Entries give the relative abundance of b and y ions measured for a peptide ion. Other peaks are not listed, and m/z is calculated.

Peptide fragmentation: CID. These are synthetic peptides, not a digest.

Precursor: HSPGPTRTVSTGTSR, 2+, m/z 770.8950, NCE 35
225.098  63 b2,
262.151  24 y2,
322.151  2 b3,
354.188  4 y7²⁺,
363.199  11 y3,
367.191  2 b7²⁺,
379.172  3 b4,
404.712  5 y8²⁺,
417.714  1 b8²⁺,
420.220  38 y4,
467.249  31 b9²⁺,
476.225  11 b5,
521.268  49 y5,
533.286  3 y10²⁺,
561.289  10 b11²⁺,
577.273  16 b6,
581.812  58 y11²⁺,
608.300  61 y6,
610.323  73 y12²⁺,
640.323  23 b13²⁺,
658.849  1000 y13²⁺,
683.839  49 b14²⁺,
702.365  279 y14²⁺,
707.368  144 y7,
733.374  85 b7,
808.416  162 y8,
834.422  27 b8,
933.490  33 b9,
964.517  44 y9,
1020.522  8 b10,
1065.565  3 y10,
1121.570  8 b11,
1162.617  12 y11,
1178.591  19 b12,
1219.639  9 y12,
1279.639  13 b13,
1316.692  28 y13,
1366.671  36 b14

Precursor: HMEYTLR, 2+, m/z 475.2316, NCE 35
175.119  57 y1,
269.107  388 b2,
288.203  16 y2,
341.182  2 y5²⁺,
388.176  7 b6²⁺,
389.251  38 y3,
398.149  55 b3,
406.702  16 y6²⁺,
552.314  195 y4,
561.213  21 b4,
662.260  15 b5,
681.357  1000 y5,
775.344  39 b6,
812.397  633 y6

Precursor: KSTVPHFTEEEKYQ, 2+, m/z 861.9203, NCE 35
310.140  60 y2,
317.182  5 b3,
399.219  18 b7²⁺,
416.250  134 b4,
438.235  39 y3,
513.303  9 b5,
514.264  9 b9²⁺,
537.243  5 y8²⁺,
567.277  59 y4,
605.772  15 y9²⁺,
643.307  50 b11²⁺,
650.362  53 b6,
654.299  105 y10²⁺,
696.320  44 y5,
703.833  14 y11²⁺,
707.354  205 b12²⁺,
754.357  33 y12²⁺,
788.886  1000 b13²⁺,
797.430  238 b7,
797.873  238 y13²⁺,
825.362  52 y6,
898.478  32 b8,
926.410  90 y7,
1027.521  62 b9,
1073.479  70 y8,
1156.563  103 b10,
1210.537  34 y9,
1285.606  129 b11,
1307.590  590 y10,
1406.659  18 y11,
1413.701  111 b12,
1507.706  13 y12,
1576.764  13 b13,
1594.738  13 y13

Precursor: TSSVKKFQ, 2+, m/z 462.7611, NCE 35
147.076  78 y1,
189.087  100 b2,
252.145  4 b5²⁺,
275.671  3 y4²⁺,
276.119  44 b3,
294.145  130 y2,
316.192  8 b6²⁺,
325.205  26 y5²⁺,
368.721  1000 y6²⁺,
375.187  53 b4,
389.727  62 b7²⁺,
412.237  332 y7²⁺,
422.240  288 y3,
503.282  28 b5,
550.335  360 y4,
631.377  99 b6,
649.403  254 y5,
736.435  318 y6,
778.446  178 b7,
823.467  20 y7

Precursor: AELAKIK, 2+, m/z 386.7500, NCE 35
147.113  227 y1,
201.087  350 b2,
230.168  266 y4²⁺,
257.155  95 b5²⁺,
260.197  111 y2,
286.710  183 y5²⁺,
314.171  129 b3,
351.231  1000 y6²⁺,
388.292  5 y3,
459.329  295 y4,
513.303  161 b5,
572.413  705 y5,
626.387  227 b6,
701.456  13 y6

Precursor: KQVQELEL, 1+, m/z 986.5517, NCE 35
356.229  41 b3,
374.229  6 y3,
484.288  50 b4,
503.271  7 y4,
613.330  177 b5,
631.330  46 y5,
726.414  502 b6,
730.398  40 y6,
855.457  1000 b7,
858.457  41 y7

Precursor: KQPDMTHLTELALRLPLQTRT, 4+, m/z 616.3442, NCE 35
189.111  2 y3²⁺,
235.124  4 b4²⁺,
253.140  11 y4²⁺,
257.161  38 b2,
276.167  6 y2,
280.134  2 b7³⁺,
309.682  1 y5²⁺,
351.168  4 b6²⁺,
351.511  4 b9³⁺,
354.214  6 b3,
358.208  13 y6²⁺,
366.565  9 y9³⁺,
377.214  8 y3,
390.244  9 y10³⁺,
394.525  5 b10³⁺,
414.751  11 y7²⁺,
419.697  168 b7²⁺,
427.938  17 y11³⁺,
432.220  10 b11³⁺,
469.241  106 b4,
492.801  33 y8²⁺,
493.594  22 b13³⁺,
505.273  50 y4,
542.330  47 y14³⁺,
545.628  50 b14³⁺,
549.343  141 y9²⁺,
583.322  77 b15³⁺,
584.862  194 y10²⁺,
591.285  148 b10²⁺,
600.281  28 b5,
618.357  3 y5,
621.699  23 y16³⁺,
641.404  206 y11²⁺,
647.827  71 b11²⁺,
683.345  70 b12²⁺,
696.054  33 b18³⁺,
701.329  51 b6,
703.721  70 y18³⁺,
705.925  192 y12²⁺,
715.410  95 y6,
739.887  48 b13²⁺,
756.449  1000 y13²⁺,
778.758  65 y20³⁺,
781.770  44 b20³⁺,
812.991  487 y14²⁺,
817.938  8 b14²⁺,
828.494  37 y7,
838.388  82 b7,
874.480  28 b15²⁺,
881.520  151 y15²⁺,
923.006  18 b16²⁺,
932.044  70 y16²⁺,
951.472  8 b8,
979.548  5 b17²⁺,
984.595  13 y8,
997.564  53 y17²⁺,
1043.578  3 b18²⁺,
1052.519  3 b9,
1055.078  36 y18²⁺,
1097.679  1 y9,
1103.604  10 y19²⁺,
1167.634  1 y20²⁺,
1168.716  1 y10,
1181.562  1 b10

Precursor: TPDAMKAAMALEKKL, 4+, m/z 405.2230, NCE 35
130.102  23 y3³⁺,
132.102  60 y1,
173.116  20 y4³⁺,
194.650  46 y3²⁺,
199.108  179 b2,
210.811  23 y5³⁺,
234.490  10 y6³⁺,
259.171  47 y4²⁺,
260.197  85 y2,
278.170  33 y7³⁺,
301.849  24 y8³⁺,
314.135  188 b3,
315.713  128 y5²⁺,
322.657  61 b6²⁺,
325.528  393 y9³⁺,
351.231  191 y6²⁺,
358.176  78 b7²⁺,
368.227  176 y10³⁺,
385.172  220 b4,
388.292  536 y3,
393.694  162 b8²⁺,
411.907  55 y11³⁺,
416.752  303 y7²⁺,
435.586  968 y12³⁺,
452.270  404 y8²⁺,
453.565  131 b13³⁺,
459.215  101 b9²⁺,
473.928  1000 y13³⁺,
487.789  991 y9²⁺,
494.733  325 b10²⁺,
496.263  756 b14³⁺,
516.212  224 b5,
517.334  324 y4,
551.836  276 y10²⁺,
615.797  32 b12²⁺,
617.357  59 y11²⁺,
630.419  111 y5,
644.307  122 b6,
652.875  310 y12²⁺,
701.456  100 y6,
710.389  218 y13²⁺,
715.344  29 b7,
758.915  1 y14²⁺,
786.381  13 b8,
832.496  12 y7,
903.533  6 y8,
917.422  6 b9,
974.570  6 y9,
988.459  6 b10,
1101.543  1 b11,
1102.665  1 y10

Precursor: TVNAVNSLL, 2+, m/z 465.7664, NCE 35
132.102  17 y1,
201.123  75 b2,
245.186  59 y2,
315.166  110 b3,
332.218  147 y3,
386.203  269 b4,
446.261  1000 y4,
485.272  706 b5,
545.329  114 y5,
599.315  218 b6,
616.366  7 y6,
686.347  119 b7,
730.409  55 y7,
799.431  561 b8,
829.478  3 y8

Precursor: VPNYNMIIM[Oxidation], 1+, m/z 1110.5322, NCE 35
311.171  3 b3,
392.221  34 y3,
474.235  40 b4,
523.262  86 y4,
588.278  61 b5,
637.305  48 y5,
719.318  237 b6,
800.368  39 y6,
832.402  633 b7,
914.411  63 y7,
945.486  1000 b8,
1011.464  96 y8

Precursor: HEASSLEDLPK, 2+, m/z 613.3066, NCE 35
244.166  226 y2,
256.609  2 b5²⁺,
267.109  317 b2,
313.151  1 b6²⁺,
338.146  48 b3,
357.250  227 y3,
377.672  6 b7²⁺,
401.221  1 y7²⁺,
425.178  30 b4,
435.185  8 b8²⁺,
472.277  109 y4,
480.256  2 y9²⁺,
491.727  9 b9²⁺,
512.210  12 b5,
540.254  11 b10²⁺,
544.777  5 y10²⁺,
601.319  44 y5,
625.294  29 b6,
714.403  40 y6,
754.337  98 b7,
801.435  73 y7,
869.364  398 b8,
888.467  231 y8,
959.504  1000 y9,
982.448  430 b9,
1079.500  3 b10,
1088.547  370 y10

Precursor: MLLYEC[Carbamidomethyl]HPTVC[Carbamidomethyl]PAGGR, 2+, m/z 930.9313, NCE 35
289.162  7 y3,
358.216  16 b3,
360.199  23 y4,
409.203  3 y8²⁺,
457.252  86 y5,
521.279  7 b4,
526.259  18 y10²⁺,
573.260  1 b9²⁺,
606.274  33 y11²⁺,
617.282  300 y6,
622.794  12 b10²⁺,
650.322  11 b5,
670.795  36 y12²⁺,
702.809  3 b11²⁺,
716.351  40 y7,
751.335  2 b12²⁺,
752.327  150 y13²⁺,
808.869  173 y14²⁺,
810.352  34 b6,
815.365  208 b14²⁺,
817.398  90 y8,
843.875  1 b15²⁺,
865.411  30 y15²⁺,
914.451  1000 y9,
947.411  221 b7,
1044.464  17 b8,
1051.510  228 y10,
1145.512  29 b9,
1211.541  213 y11,
1244.580  169 b10,
1340.583  129 y12,
1404.611  113 b11,
1501.664  109 b12,
1503.647  58 y13,
1572.701  36 b13,
1616.731  24 y14,
1629.722  14 b14,
1686.744  23 b15,
1729.815  1 y15